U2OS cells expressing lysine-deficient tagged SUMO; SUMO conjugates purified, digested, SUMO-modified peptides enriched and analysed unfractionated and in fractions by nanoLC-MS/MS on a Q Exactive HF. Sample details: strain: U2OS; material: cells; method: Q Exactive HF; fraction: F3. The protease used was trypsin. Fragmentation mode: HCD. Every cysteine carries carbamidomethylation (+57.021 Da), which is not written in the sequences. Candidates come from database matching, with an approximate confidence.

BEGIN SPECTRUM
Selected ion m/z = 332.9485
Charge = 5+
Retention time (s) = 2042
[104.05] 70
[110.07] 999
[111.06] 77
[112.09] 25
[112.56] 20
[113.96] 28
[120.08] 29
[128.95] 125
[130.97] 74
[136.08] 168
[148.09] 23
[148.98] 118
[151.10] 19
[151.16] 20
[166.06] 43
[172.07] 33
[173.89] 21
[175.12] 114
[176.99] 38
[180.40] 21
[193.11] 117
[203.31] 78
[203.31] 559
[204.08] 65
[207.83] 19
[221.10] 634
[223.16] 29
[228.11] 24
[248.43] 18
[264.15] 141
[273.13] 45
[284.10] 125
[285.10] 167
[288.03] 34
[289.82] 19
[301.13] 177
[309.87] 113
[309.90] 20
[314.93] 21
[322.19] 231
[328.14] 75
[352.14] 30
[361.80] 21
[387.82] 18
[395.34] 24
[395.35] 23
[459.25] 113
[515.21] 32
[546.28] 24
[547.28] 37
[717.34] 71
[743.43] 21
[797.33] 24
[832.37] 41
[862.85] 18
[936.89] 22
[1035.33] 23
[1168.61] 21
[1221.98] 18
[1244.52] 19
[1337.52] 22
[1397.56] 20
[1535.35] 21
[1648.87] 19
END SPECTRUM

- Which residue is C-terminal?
  The residue is arginine (R).

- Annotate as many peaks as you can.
  y1 +R	175.12
y2 +F	322.19
y3 +H	459.25
y4 +S	546.28
y6 +GN	717.34
y7 +D	832.37
b2 +HM[Oxidation]	285.10
b2-CH4SO	221.10
b3-CH4SO	352.14
b4-CH4SO	515.21
M immonium	104.05
H immonium	110.07
R-NH3 immonium	112.09
F immonium	120.08
Y immonium	136.08

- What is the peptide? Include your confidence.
  HM[Oxidation]MYHLDGNSHFR [very high]

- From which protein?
  Zinc finger protein 644 (ZNF644, Q9H582), residues 428 to 440.